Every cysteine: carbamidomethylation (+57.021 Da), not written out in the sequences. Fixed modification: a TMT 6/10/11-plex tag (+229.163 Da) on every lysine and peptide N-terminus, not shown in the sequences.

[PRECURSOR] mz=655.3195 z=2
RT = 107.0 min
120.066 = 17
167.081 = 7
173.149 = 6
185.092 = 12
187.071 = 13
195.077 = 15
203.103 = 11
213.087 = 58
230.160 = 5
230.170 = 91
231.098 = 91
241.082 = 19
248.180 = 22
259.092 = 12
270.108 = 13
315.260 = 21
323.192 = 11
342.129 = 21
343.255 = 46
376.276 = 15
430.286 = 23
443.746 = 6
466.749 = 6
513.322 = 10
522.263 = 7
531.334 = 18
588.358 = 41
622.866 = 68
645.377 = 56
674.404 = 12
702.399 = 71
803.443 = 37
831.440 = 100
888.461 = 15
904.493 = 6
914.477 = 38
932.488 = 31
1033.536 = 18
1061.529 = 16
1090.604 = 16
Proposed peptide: ISTGGGETEET (prob. 99%)
PTMs: only the fixed ones
Calculated monoisotopic mass: 1308.6248 Da
Error: -0.3 ppm
Matched intensity: 72%
Order not fixed by the main ion series: none
Peak labels: 120.066 [y1 +T] | 343.255 [b1 +I] | 430.286 [b2 +S] | 531.334 [b3 +T] | 588.358 [b4 +G] | 645.377 [b5 +G] | 702.399 [b6 +G] | 831.440 [b7 +E] | 932.488 [b8 +T] | 1061.529 [b9 +E] | 231.098 [y2-H2O] | 513.322 [b3-H2O] | 914.477 [b8-H2O] | 315.260 [a1] | 674.404 [a6] | 803.443 [a7] | 904.493 [a8] | 1033.536 [a9] | 187.071 [int(GE)] | 241.082 [int(EE-H2O)] | 259.092 [int(EE)] | 230.170 [cleaved tag]

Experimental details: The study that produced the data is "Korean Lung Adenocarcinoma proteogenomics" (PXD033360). Biological source: Homo sapiens. Experimental condition: material: lung tissue; clinical group: never-smoker lung adenocarcinoma without EGFR or ALK alteration; extract: tryptic peptides, high-pH reversed-phase fraction, global proteome; fraction: 14. Peptides were generated by digestion with trypsin. Note that the data were acquired on Q Exactive with HCD fragmentation.